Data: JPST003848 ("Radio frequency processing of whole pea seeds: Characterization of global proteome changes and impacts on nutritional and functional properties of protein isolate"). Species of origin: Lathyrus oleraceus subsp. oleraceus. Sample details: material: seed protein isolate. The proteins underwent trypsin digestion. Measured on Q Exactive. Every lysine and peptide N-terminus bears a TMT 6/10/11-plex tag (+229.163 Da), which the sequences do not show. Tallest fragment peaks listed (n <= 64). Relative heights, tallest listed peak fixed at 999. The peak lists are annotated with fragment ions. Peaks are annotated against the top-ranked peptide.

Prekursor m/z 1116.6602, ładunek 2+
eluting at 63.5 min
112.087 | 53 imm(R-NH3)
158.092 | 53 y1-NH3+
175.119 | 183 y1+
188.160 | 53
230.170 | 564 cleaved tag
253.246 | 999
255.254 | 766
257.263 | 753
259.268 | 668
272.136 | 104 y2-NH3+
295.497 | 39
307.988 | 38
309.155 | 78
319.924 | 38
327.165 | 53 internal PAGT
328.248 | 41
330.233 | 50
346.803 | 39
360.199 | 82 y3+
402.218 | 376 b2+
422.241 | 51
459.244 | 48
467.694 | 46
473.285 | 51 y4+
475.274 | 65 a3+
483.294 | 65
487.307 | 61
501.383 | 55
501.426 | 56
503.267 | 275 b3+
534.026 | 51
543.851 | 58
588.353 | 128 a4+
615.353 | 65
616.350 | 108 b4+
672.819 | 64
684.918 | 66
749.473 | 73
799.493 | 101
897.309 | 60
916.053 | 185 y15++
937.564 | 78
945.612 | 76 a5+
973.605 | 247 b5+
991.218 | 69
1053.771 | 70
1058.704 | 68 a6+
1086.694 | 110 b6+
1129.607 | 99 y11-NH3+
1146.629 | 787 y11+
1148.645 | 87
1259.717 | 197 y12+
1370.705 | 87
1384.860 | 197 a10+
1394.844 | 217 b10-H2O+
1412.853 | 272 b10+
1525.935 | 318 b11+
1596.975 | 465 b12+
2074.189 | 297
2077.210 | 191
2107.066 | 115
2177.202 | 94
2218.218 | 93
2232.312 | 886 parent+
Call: GDTIKLPAGTIAYLANR
ID confidence: 0.99
Modified residues: only the fixed ones
Calculated monoisotopic mass: 2231.3043 Da
Precursor mass error: +0.7 ppm
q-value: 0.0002
Neutral mass: 2231.306 Da